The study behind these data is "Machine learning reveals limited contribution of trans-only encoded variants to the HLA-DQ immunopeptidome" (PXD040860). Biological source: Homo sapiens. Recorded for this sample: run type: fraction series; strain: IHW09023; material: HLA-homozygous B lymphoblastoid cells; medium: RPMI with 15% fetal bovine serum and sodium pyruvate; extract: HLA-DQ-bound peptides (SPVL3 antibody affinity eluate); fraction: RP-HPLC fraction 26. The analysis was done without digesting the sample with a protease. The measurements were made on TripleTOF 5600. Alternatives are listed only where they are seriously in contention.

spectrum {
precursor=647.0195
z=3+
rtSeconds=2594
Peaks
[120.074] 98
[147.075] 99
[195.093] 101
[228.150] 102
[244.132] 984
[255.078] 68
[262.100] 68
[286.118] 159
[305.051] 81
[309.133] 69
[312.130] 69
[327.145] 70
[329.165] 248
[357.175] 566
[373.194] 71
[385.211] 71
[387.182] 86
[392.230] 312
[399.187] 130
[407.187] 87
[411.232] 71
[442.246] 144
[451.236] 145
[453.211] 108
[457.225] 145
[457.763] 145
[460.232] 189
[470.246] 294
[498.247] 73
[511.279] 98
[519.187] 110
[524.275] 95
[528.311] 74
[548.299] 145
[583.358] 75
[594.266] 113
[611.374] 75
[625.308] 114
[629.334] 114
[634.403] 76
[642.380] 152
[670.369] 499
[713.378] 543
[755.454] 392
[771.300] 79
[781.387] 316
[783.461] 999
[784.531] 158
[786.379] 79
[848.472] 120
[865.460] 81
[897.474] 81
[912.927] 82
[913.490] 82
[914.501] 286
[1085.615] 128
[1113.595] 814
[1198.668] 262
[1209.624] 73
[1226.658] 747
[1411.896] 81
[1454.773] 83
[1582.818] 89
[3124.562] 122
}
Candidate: RMATPLLMQALPMGALPQ, probability 0.99
Theoretical neutral mass: 1938.0253 Da | Precursor error: +5.8 ppm | Cleavages seen: 11 of 17 | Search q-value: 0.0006 | Order not fixed by the main ion series: R1-T4, P5-L6, P12-M13, G14-A15
Identified fragments: 783.461 [b7], 244.132 [y2], 1113.595 [b10], 1226.658 [b11], 713.378 [y7], 670.369 [b6], 755.454 [a7], 392.230 [b7(2+)], 470.246 [internal-PMGAL], 914.501 [b8], 1198.668 [a11], 460.232 [b4], 286.118 [internal-PMG], 642.380 [a6], 457.763 [b8(2+)], 548.299 [b10-H2O(2+)], 848.472 [b16(2+)], 147.075 [y1], 1582.818 [b15], 1454.773 [b13], 897.474 [y9], 1209.624 [b11-NH3], 411.232 [y4-NH3], 373.194 [internal-LMQ]